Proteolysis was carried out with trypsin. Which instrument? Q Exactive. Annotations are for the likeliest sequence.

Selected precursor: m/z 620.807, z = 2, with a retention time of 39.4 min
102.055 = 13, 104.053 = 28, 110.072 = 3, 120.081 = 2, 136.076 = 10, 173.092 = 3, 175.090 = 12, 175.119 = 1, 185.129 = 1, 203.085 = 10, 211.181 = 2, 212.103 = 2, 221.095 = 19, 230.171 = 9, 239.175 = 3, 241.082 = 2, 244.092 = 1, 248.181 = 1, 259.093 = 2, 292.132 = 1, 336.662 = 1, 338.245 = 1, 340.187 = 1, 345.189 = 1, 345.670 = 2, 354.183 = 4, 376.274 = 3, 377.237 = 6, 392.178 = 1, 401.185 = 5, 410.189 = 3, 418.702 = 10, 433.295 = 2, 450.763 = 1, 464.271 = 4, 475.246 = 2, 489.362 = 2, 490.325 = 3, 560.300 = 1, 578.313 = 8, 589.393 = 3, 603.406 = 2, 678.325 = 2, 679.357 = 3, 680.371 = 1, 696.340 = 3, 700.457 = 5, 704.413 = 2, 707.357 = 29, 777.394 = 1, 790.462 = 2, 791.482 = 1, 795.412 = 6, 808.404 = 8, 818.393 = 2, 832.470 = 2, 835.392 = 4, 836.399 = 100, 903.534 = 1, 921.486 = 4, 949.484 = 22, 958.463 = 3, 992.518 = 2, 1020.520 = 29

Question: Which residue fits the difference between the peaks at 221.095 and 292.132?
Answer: A difference of 71.037 is observed; it matches alanine (A), residue mass 71.037.

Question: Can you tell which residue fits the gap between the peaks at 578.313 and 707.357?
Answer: The residue mass of glutamate (E) is 129.043, which matches the gap of 129.044.

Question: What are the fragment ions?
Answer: 221.095 (y2), 292.132 (y3), 377.237 (b1), 464.271 (b2), 578.313 (b3), 707.357 (b4), 836.399 (b5), 949.484 (b6), 1020.520 (b7), 203.085 (y2-H2O), 560.300 (b3-H2O), 818.393 (b5-H2O), 679.357 (a4), 808.404 (a5), 921.486 (a6), 992.518 (a7), 185.129 (internal-IA), 241.082 (internal-EE-H2O), 244.092 (internal-NE), 259.093 (internal-EE), 102.055 (immonium E), 104.053 (immonium M), 120.081 (immonium F), 230.171 (whole tag)

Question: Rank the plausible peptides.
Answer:
#1 [TMT6plex]-FSNEEIAMA (0.99)